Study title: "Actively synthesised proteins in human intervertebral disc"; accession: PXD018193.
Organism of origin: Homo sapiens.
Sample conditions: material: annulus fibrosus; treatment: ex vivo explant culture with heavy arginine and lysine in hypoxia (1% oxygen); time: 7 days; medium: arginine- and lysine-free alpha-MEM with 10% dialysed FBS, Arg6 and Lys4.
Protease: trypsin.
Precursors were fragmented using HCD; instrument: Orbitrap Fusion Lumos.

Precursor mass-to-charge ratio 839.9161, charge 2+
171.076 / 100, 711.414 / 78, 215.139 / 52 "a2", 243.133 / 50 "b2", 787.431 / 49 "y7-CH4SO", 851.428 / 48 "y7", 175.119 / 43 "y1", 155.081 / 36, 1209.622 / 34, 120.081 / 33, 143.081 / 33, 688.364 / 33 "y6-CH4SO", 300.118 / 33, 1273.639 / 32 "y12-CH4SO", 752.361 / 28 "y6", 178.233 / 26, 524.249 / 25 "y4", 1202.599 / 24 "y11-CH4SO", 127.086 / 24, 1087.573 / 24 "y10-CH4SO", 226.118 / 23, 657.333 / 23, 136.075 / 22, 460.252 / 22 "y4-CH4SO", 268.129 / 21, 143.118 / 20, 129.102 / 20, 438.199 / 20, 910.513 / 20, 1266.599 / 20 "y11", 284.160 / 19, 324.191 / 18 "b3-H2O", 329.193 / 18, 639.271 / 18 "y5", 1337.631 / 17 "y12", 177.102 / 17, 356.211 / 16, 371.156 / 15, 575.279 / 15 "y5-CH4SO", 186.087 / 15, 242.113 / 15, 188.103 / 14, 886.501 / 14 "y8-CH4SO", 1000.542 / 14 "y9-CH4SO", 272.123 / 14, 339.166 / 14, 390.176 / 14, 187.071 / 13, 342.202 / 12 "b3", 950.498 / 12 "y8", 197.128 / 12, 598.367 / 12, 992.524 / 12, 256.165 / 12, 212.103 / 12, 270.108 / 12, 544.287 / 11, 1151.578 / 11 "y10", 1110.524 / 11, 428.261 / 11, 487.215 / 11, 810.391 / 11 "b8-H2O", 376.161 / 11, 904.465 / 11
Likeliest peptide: ELVADSNVVLDTTM[Oxidation]R (99%)
PTMs: oxidation on M14; Calculated monoisotopic mass: 1677.8244 Da; Precursor mass error: -4.0 ppm; Share of listed intensity explained: 40%; Bonds covered: 10 of 14; Protein: Cartilage oligomeric matrix protein (COMP, P49747); Precursor neutral mass: 1677.818 Da